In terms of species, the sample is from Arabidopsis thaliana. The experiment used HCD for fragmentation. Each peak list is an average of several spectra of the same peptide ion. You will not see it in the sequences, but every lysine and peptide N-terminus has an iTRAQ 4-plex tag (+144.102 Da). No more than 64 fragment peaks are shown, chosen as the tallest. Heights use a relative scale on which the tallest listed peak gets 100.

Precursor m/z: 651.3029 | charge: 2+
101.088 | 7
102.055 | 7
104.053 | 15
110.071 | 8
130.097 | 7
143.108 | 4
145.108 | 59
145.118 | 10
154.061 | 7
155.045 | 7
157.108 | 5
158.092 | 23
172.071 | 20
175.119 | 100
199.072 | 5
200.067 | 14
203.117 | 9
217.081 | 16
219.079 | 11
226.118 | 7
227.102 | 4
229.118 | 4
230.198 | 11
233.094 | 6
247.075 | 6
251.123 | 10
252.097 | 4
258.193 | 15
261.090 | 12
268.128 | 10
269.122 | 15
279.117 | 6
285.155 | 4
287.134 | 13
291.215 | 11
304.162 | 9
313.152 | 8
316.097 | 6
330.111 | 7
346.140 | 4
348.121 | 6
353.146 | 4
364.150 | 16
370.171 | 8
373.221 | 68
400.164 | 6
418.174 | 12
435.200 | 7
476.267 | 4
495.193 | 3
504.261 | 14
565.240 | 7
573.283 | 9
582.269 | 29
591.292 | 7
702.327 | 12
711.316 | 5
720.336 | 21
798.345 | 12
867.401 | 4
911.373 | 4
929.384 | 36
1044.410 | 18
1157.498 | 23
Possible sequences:
- LDMSEFMER, almost certain, 99%
Matched intensity: 75%
Bonds covered: 8 of 8
Explained peaks: 175.119 y1, 373.221 b2, 145.108 whole tag, 929.384 y7, 582.269 y4, 158.092 y1-NH3, 720.336 b5, 1044.410 y8, 217.081 int. SE, 364.150 int. SEF, 104.053 immonium M, 258.193 b1, 504.261 b3, 287.134 y2-NH3, 418.174 y3-NH3, 798.345 y6, 702.327 b5-H2O, 261.090 int. ME, 230.198 a1, 219.079 int. MS, 251.123 int. FM-CO, 573.283 b4-H2O, 304.162 y2, 591.292 b4, 102.055 immonium E, 565.240 y4-NH3, 330.111 int. MSE-H2O, 435.200 y3, 247.075 int. DM, 279.117 int. FM, 348.121 int. MSE, 233.094 int. ME-CO, 199.072 int. SE-H2O, 711.316 y5, 157.108 y1-H2O, 867.401 b6, 476.267 a3, 911.373 y7-H2O, 346.140 int. SEF-H2O, 495.193 int. MSEF